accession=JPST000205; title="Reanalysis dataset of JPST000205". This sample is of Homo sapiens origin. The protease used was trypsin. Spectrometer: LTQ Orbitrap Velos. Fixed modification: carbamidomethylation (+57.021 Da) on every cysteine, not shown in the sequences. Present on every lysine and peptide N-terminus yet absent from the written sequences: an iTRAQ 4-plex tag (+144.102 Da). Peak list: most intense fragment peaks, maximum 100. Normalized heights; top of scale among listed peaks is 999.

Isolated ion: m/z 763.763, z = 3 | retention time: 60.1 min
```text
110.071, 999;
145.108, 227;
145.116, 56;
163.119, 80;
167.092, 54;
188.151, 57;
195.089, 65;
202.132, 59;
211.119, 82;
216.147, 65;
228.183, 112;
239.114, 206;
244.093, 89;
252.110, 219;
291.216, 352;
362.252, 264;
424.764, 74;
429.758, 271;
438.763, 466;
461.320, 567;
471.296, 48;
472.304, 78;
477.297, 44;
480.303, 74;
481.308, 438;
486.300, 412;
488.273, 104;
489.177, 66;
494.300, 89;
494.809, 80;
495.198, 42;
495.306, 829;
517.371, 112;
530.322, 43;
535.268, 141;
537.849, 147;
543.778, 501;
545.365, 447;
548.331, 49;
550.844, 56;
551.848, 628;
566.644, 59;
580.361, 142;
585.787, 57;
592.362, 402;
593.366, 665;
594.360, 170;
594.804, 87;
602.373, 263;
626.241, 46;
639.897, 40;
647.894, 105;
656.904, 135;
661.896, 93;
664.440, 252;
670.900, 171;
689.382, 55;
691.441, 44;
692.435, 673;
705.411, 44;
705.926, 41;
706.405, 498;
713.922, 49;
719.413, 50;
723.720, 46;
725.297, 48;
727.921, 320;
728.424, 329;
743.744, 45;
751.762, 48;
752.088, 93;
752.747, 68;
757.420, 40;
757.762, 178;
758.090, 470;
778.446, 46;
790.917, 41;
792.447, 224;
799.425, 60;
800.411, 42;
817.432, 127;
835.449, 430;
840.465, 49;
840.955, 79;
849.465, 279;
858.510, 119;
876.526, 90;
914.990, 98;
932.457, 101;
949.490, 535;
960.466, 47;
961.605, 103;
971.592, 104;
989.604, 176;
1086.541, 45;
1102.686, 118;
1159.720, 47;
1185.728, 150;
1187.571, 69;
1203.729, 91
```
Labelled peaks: 291.216 [y1] | 362.252 [y2] | 461.320 [y3] | 592.362 [y4] | 706.405 [y5] | 835.449 [y6] | 949.490 [y7] | 1086.541 [y8] | 543.778 [y8++] | 799.425 [y13++] | 216.147 [b1] | 545.365 [b3] | 692.435 [b4] | 876.526 [b6] | 438.763 [b6++] | 989.604 [b7] | 495.306 [b7++] | 1102.686 [b8] | 551.848 [b8++] | 1203.729 [b9] | 602.373 [b9++] | 670.900 [b10++] | 727.921 [b11++] | 792.447 [b12++] | 849.465 [b13++] | 914.990 [b14++] | 689.382 [y5-NH3] | 817.432 [y6-H2O] | 932.457 [y7-NH3] | 535.268 [y8-NH3++] | 585.787 [y9-NH3++] | 790.917 [y13-NH3++] | 858.510 [b6-H2O] | 429.758 [b6-H2O++] | 971.592 [b7-H2O] | 486.300 [b7-H2O++] | 1185.728 [b9-H2O] | 593.366 [b9-H2O++] | 661.896 [b10-H2O++] | 719.413 [b11-NH3++] | 840.465 [b13-H2O++] | 840.955 [b13-NH3++] | 188.151 [a1] | 517.371 [a3] | 664.440 [a4] | 961.605 [a7] | 757.762 [precursor-H2O+++] | 758.090 [precursor-NH3+++] | 211.119 [TH-CO internal] | 239.114 [TH internal] | 244.093 [NE internal] | 252.110 [HN internal] | 477.297 [GKF internal] | 489.177 [NENM internal] | 495.198 [HNEN internal] | 110.071 [imm H] | 145.108 [cleaved tag] | 728.424 [b11++ 13C]
Match: AGKFPSLLTHNENMVAK [0.99]
Mods: only the fixed ones
Calculated mass: 2288.2676 Da
Bonds covered: 14 of 16
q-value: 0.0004
Source protein: Large ribosomal subunit protein uL1 (RPL10A, P62906)
Measured neutral mass: 2288.267 Da
Residues the ladder does not order: G2-K3, P5-S6